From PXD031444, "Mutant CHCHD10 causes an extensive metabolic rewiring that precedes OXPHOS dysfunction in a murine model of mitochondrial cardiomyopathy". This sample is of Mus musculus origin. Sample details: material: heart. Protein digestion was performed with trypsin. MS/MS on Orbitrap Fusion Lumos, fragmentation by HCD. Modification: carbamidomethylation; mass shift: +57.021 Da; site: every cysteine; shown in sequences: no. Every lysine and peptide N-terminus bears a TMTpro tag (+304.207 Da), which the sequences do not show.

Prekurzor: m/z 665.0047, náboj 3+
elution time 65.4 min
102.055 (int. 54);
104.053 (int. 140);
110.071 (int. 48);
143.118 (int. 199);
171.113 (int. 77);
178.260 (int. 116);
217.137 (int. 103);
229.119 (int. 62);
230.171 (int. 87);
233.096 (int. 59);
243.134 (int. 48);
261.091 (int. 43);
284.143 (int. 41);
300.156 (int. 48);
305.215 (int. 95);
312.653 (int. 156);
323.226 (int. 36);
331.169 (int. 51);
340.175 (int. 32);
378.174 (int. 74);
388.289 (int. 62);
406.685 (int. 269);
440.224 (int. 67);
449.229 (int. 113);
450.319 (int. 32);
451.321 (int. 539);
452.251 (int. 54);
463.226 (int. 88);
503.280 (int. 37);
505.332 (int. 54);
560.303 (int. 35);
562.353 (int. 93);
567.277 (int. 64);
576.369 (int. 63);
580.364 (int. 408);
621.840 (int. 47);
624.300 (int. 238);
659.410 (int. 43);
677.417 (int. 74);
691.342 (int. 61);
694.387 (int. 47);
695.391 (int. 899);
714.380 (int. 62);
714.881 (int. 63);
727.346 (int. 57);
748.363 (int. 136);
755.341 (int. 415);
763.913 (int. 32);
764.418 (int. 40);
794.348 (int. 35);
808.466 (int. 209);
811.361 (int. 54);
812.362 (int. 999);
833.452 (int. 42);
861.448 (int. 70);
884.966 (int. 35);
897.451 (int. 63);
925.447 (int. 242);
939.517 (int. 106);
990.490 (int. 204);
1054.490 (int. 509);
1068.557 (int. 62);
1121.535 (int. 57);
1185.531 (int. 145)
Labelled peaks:
451.321,y1 +K
580.364,y2 +E
695.391,y3 +D
939.517,y5 +MI
1068.557,y6 +E
452.251,b1 +M[Oxidation]
567.277,b2 +D
624.300,b3 +G
755.341,b4 +M
812.362,b5 +G
925.447,b6 +I
1054.490,b7 +E
1185.531,b8 +M
562.353,y2-H2O
503.280,b2-CH4SO
560.303,b3-CH4SO
691.342,b4-CH4SO
748.363,b5-CH4SO
794.348,b5-H2O
861.448,b6-CH4SO
990.490,b7-CH4SO
1121.535,b8-CH4SO
727.346,a4
897.451,a6
143.118,internal GI-CO
171.113,internal GI
229.119,internal ID
233.096,internal EM-CO
243.134,internal IE
261.091,internal EM
300.156,internal GIE
102.055,imm E
104.053,imm M
305.215,tag ion
Proposed peptide: M[Oxidation]DGMGIEMIDEK
Certainty: 99%
Modified residues: oxidation on M1
Elemental formula: C71[13C]14H143N15[15N]4O28S3
Monoisotopic mass: 1991.9863 Da
Cleavages seen: 11 of 11
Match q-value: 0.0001
From protein: Laminin subunit alpha-2 (Lama2, Q60675)
Position in protein: 2981-2992
Precursor neutral mass: 1991.992 Da
Order not shown by the fragments: none